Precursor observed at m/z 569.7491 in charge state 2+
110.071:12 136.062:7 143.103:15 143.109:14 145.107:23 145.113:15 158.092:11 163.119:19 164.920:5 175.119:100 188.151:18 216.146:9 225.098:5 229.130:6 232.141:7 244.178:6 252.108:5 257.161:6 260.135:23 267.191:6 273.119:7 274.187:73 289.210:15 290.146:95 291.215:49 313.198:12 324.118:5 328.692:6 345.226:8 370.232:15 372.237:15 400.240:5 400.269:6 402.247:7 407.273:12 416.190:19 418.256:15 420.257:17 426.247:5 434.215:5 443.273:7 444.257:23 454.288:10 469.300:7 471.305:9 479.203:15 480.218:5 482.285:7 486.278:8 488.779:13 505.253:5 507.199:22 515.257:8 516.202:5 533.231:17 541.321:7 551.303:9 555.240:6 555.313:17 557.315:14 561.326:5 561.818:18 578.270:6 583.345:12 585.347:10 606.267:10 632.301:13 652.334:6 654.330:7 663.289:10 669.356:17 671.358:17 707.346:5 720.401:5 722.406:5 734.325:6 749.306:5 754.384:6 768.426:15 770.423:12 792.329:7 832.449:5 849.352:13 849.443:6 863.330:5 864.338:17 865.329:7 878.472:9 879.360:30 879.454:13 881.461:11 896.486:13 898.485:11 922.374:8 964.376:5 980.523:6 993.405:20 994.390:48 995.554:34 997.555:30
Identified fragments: y1 (175.119), y2 (290.146), y5 (533.231), y6 (632.301), y7 (792.329), y8 (879.360), b1 (260.135), b3 (507.199), b4 (606.267), b5 (663.289), b6 (734.325), b7 (849.352), b8 (964.376), y1-NH3 (158.092), y2-NH3 (273.119), y5-NH3 (516.202), a1 (232.141), a3 (479.203), a4 (578.270)
Best match: [iTRAQ4plex]-DSC[Carbamidomethyl]VGADDR 99%
Theoretical neutral mass: 1137.4842 Da
Error: -0.5 ppm
Intensity explained: 29%
Bond coverage: 8 of 8
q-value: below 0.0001
Taxon: Mus musculus
Measured neutral mass: 1137.484 Da
Stretches of unproven order: none

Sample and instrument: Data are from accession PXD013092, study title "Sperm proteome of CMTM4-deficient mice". The sample originates from Mus musculus. The sample: material: sperm; itraq mix: Cmtm4 knockout and wild type. The digest was prepared with trypsin. The measurements were made on Q Exactive.